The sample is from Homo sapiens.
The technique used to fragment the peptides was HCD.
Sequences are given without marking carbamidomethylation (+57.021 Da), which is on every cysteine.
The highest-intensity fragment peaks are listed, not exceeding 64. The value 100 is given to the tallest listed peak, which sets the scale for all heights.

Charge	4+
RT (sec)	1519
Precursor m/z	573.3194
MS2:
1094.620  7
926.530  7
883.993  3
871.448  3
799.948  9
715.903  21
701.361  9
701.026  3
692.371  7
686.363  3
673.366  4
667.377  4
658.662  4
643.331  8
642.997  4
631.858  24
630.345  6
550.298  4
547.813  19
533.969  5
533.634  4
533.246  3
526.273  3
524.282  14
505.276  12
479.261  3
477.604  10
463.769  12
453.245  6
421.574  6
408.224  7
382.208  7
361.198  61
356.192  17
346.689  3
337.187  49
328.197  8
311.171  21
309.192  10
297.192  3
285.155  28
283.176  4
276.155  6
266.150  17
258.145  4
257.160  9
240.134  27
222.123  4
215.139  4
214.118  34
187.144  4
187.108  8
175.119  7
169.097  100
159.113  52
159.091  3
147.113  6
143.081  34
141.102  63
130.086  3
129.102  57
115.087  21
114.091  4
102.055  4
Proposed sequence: AAAAAPAPAPAPAPAPAPAKPKEEK (secure)
Mods: none
Molecular formula: C104H168N28O30
Monoisotopic mass: 2289.2481 Da
Backbone bonds with an ion: 15 of 24
Protein: Myosin light chain 1/3, skeletal muscle isoform (MYL1, P05976)
Protein positions: 13-37
Measured neutral mass: 2289.248 Da
Order not fixed by the main ion series: P8-A9, P10-A11, P14-A15, P16-A17, P18-K20, P21-E23
Marked peaks: imm. E = 102.055, a_2 = 115.087, y_1-H2O = 129.102, y_1-NH3 = 130.086, b_2 = 143.081, y_1 = 147.113, b_3 = 214.118, int. AAP = 240.134, a_4 = 257.160, y_2-H2O = 258.145, int. PAP = 266.150, y_2 = 276.155, b_4 = 285.155, int. PAK = 297.192, int. AAAP = 311.171, a_5 = 328.197, int. APAP = 337.187, b_5 = 356.192, y_12+++ = 421.574, b_6 = 453.245, y_8++ = 463.769, y_14+++ = 477.604, int. PAPAPA = 505.276, b_7 = 524.282, y_16+++ = 533.634, y_16+++ 13C = 533.969, y_10++ = 547.813, y_5 = 630.345, y_12++ = 631.858, y_13++ = 667.377, b_9 = 692.371, y_14++ = 715.903, y_16++ = 799.948, y_18++ = 883.993, y_8 = 926.530, y_10 = 1094.620